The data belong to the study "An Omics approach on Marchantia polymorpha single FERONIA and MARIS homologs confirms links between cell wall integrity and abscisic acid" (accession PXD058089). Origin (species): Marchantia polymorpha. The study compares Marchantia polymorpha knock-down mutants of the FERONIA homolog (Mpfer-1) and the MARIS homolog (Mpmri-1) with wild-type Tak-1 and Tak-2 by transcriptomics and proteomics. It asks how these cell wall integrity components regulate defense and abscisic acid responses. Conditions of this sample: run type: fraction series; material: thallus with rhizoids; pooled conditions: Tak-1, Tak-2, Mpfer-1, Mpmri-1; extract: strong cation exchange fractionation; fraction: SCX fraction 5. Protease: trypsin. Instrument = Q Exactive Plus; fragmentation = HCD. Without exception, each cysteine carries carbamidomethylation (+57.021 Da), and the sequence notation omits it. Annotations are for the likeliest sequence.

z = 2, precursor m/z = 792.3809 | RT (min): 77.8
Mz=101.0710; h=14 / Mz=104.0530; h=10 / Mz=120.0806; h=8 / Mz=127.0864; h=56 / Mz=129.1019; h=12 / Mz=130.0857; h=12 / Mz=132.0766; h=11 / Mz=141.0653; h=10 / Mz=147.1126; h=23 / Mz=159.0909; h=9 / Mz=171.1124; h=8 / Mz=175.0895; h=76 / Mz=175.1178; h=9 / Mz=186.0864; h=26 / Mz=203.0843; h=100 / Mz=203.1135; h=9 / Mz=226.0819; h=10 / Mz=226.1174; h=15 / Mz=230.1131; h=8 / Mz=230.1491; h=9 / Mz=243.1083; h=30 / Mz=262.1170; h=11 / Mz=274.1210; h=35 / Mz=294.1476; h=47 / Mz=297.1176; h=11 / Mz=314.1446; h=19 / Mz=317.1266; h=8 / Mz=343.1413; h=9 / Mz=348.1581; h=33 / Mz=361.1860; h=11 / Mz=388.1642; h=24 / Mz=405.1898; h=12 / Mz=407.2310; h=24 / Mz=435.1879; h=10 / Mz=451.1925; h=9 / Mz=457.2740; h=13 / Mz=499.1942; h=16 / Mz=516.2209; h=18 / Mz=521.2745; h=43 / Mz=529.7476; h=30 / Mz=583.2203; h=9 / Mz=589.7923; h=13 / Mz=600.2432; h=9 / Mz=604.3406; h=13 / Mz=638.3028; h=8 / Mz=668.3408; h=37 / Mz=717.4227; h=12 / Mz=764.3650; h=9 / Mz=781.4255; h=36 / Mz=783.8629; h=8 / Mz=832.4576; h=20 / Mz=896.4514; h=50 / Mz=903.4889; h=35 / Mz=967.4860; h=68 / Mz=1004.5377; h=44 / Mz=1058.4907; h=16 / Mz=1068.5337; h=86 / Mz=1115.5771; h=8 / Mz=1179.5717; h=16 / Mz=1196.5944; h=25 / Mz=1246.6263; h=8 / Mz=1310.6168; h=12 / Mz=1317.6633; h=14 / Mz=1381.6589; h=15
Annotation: y1 = 147.1126, y2 = 294.1476, y3 = 407.2310, y4 = 521.2745, y5 = 668.3408, y6 = 781.4255, y7 = 896.4514, y8 = 967.4860, y9 = 1068.5337, y10 = 1196.5944, b2 = 203.0843, b3 = 274.1210, b4 = 388.1642, b5 = 516.2209, y1-H2O = 129.1019, y1-NH3 = 130.0857, y2-CH4SO = 230.1491, y4-CH4SO = 457.2740, y5-CH4SO = 604.3406, y6-CH4SO = 717.4227, y7-CH4SO = 832.4576, y8-CH4SO = 903.4889, y9-CH4SO = 1004.5377, y10-NH3 = 1179.5717, y10-H2O++ = 589.7923, b5-NH3 = 499.1942, b6-NH3 = 600.2432, a2 = 175.0895, prec-NH3++ = 783.8629, internal AN = 186.0864, internal QT = 230.1131, internal NQ = 243.1083, internal FN = 262.1170, internal ANQ = 314.1446, internal MAN = 317.1266, imm(Q) = 101.0710, imm(M) = 104.0530, imm(F) = 120.0806
Sequences that fit:
  AMANQTADLFNLM(+15.99)K	99%
Calculated monoisotopic mass: 1582.7483 Da; Intensity explained: 74%; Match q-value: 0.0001; Precursor neutral mass: 1582.747 Da; Order not shown by the fragments: A1-M2